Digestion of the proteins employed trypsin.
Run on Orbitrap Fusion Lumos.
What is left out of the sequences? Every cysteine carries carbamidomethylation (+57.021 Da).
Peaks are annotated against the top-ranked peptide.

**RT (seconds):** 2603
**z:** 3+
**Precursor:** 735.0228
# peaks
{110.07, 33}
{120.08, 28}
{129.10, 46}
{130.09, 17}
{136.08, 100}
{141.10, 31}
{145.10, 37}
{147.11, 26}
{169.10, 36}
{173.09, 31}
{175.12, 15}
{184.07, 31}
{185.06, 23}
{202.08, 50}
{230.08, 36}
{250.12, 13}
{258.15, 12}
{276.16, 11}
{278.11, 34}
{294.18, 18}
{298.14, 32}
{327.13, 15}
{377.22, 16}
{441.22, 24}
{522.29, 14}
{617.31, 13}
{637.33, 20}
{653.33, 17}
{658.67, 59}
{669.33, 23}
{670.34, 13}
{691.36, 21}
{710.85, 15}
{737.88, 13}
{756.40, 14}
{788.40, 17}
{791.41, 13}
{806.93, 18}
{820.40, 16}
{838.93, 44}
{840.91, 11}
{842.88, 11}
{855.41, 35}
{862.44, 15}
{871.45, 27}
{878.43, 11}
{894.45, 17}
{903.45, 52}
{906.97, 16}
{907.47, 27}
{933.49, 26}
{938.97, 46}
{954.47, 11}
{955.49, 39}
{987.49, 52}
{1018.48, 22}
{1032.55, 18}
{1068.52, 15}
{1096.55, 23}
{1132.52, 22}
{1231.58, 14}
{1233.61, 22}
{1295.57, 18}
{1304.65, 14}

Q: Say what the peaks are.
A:
y_1 +K 147.11
y_2 +F 294.18
y_3 +M(ox) 441.22
y_5 +HI 691.36
y_6 +E 820.40
y_7 +L 933.49
y_8 +Y 1096.55
y_9 +H 1233.61
y_9++ 617.31
y_10 +A 1304.65
y_12++ +GL 737.88
y_13++ +T 788.40
y_14++ +T 838.93
y_15++ +E 903.45
y_16++ +A 938.97
y_17++ +P 987.49
y_17+++ 658.67
b_2 +ND 230.08
b_3 +P 327.13
y_1-H2O 129.10
y_1-NH3 130.09
y_3-CH4SO 377.22
y_6-CH4SO 756.40
y_8-CH4SO 1032.55
y_14-CH4SO++ 806.93
y_15-CH4SO++ 871.45
y_15-H2O++ 894.45
y_16-CH4SO++ 906.97
y_17-CH4SO++ 955.49
a_2 202.08
internal PA-CO 141.10
internal PA 169.10
internal PAE 298.14
Imm-H 110.07
Imm-F 120.08
Imm-Y 136.08
y_16-CH4SO++ isotope 907.47

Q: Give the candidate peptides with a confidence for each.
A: NDPAETTGLAHYLEHIM(ox)FK
Reliability: 99%
Other candidates: none in contention
Likely interfering peptide: TAYNYWM(ox)FVEK/2 at m/z 734.33, with b_2 173.09, y_2 276.16, y_4 522.29, y_5 669.33, y_6 855.41, y_7 1018.48, y_8 1132.52, y_9 1295.57